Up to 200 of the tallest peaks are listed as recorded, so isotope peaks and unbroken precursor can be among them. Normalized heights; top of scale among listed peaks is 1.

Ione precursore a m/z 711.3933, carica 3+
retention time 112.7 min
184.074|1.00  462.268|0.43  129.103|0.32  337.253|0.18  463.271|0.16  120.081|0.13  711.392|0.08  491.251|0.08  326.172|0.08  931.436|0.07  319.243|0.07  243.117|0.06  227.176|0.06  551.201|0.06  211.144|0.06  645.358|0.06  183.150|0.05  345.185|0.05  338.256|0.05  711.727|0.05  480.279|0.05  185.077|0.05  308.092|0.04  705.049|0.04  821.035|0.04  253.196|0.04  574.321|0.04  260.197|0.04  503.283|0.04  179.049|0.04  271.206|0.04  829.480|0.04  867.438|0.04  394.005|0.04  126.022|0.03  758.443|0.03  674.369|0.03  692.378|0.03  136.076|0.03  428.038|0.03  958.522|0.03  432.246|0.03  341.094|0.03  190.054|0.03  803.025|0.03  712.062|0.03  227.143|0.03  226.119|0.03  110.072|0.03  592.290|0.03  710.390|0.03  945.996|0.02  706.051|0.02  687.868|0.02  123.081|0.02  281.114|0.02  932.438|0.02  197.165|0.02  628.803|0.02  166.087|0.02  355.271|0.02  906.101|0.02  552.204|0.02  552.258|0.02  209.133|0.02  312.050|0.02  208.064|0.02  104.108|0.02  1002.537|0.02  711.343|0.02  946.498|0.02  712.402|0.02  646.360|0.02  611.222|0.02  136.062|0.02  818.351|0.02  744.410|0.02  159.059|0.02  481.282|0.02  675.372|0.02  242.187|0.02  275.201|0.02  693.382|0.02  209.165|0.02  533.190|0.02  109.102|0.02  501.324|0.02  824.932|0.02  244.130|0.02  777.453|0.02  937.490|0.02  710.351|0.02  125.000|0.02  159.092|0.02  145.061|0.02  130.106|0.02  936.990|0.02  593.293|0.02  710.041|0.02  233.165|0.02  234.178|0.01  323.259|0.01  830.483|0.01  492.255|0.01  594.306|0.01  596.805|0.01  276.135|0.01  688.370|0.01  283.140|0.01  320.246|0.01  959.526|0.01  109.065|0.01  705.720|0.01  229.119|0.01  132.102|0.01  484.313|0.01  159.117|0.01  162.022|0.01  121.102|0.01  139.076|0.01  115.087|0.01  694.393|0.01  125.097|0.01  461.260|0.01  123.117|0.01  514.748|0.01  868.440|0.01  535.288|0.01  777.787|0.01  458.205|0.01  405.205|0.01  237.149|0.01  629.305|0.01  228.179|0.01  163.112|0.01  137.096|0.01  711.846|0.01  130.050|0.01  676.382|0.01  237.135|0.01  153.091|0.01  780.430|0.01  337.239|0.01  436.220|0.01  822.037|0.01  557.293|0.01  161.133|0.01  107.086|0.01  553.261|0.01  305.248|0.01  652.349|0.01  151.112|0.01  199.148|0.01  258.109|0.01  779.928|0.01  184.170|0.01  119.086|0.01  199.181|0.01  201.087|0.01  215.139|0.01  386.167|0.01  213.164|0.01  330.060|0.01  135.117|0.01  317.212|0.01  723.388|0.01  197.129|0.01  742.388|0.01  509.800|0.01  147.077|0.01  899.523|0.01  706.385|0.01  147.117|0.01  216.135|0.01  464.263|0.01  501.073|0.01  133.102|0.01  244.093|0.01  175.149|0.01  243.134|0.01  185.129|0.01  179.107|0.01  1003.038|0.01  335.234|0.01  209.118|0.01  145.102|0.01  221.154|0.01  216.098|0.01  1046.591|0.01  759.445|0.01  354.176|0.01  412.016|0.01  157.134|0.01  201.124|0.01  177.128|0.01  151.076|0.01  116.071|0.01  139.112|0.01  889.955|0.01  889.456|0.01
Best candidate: KLIESKEAFQEALAAAGDKL (very likely, 90%)
Modifications: none
Error: +2.6 ppm
Bond coverage: 15 of 19
Taxon: Mus musculus
Neutral mass: 2131.158 Da
Residues the ladder does not order: S5-A8, G17-D18
Peak assignments:
120.081 Imm-F
132.102 y1+
242.187 b2+
260.197 y2+
355.271 b3+
432.246 y4+
484.313 b4+
503.283 y5+
557.293 y6-NH3+
574.321 y6+
645.358 y7+
646.360 y7+ isotope
652.349 b11++
687.868 b12++
688.370 b12++ isotope
705.720 p-NH3+++
706.051 p-NH3+++ isotope
706.385 p-NH3+++ 2nd isotope
711.392 p+++
711.727 p+++ isotope
712.062 p+++ 2nd isotope
712.402 p+++ 3rd isotope
744.410 b13++
758.443 y8+
759.445 y8+ isotope
779.928 b14++
780.430 b14++ isotope
824.932 y16++
829.480 y9+
830.483 y9+ isotope
889.456 y17++
889.955 y17++ isotope
899.523 b8+
936.990 b18++
937.490 b18++ isotope
945.996 y18++
946.498 y18++ isotope
958.522 y10+
959.526 y10+ isotope
1002.537 y19++
1003.038 y19++ isotope
1046.591 b9+

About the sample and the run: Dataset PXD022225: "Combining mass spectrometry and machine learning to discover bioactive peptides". The material is from Mus musculus. Recorded for this sample: material: liver; strain: C57BL/KS; genotype: Lepr db/+; health: lean control; time: age 15 weeks. Take into account that no protease digestion was applied to these peptides. The fragments were produced by HCD.